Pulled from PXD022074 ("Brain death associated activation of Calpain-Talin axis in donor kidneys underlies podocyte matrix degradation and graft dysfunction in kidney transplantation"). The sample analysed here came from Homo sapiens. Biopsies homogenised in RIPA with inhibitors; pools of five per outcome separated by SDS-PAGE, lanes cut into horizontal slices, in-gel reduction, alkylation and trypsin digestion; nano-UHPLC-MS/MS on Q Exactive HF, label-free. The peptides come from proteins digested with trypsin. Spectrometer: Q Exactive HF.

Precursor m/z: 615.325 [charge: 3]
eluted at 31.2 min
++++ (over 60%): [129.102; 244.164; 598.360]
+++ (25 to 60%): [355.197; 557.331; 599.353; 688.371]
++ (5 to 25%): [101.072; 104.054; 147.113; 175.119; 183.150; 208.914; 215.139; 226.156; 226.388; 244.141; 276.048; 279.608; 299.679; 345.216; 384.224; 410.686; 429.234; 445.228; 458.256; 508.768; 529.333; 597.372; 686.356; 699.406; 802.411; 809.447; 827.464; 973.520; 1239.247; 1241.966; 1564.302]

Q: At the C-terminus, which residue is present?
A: Lysine, symbol K.

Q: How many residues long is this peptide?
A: Number of residues: 17.

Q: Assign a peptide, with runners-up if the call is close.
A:
* KTEVVMNSQQTPVGTPK, near certain

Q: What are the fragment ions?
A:
101.072: immonium Q
104.054: immonium M
129.102: y1-H2O
147.113: y1
226.156: y2-H2O
244.164: y2
299.679: y6++
345.216: y3
355.197: internal TPVG
384.224: y4-H2O
429.234: internal TEVV
445.228: b8++
458.256: b4
529.333: a5
557.331: b5
598.360: y6
688.371: b6
699.406: y7
802.411: b7
809.447: y8-H2O
827.464: y8